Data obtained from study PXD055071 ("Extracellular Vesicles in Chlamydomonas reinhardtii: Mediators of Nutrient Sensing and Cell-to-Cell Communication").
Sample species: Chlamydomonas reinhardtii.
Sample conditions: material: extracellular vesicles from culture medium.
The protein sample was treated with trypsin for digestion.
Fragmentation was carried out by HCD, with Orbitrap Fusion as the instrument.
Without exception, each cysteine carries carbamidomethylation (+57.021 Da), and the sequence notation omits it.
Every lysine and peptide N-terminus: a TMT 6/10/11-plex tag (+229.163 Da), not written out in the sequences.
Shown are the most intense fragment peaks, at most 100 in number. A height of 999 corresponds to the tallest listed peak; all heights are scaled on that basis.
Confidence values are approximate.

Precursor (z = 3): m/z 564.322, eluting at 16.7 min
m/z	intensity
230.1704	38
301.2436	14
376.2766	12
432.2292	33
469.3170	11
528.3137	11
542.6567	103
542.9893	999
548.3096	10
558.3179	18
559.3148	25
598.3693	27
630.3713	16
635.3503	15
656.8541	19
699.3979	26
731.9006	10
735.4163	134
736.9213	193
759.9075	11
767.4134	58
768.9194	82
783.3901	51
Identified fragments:
y1+ 376.2766
y6++ 630.3713
b2+ 432.2292
y6-CH4SO++ 598.3693
precursor-CH4SO+++ 542.9893
precursor-H2O+++ 558.3179
tag ion 230.1704
Hits:
1. SDMTFM[Oxidation]KK, 0.45
2. SDM[Oxidation]TFMKK, 0.45
The site of the modification is ambiguous.
From protein: FAS1 domain-containing protein (CHLRE_09g394200v5, A0A2K3DDA0)
Protein's organism: Chlamydomonas reinhardtii
Precursor neutral mass: 1689.944 Da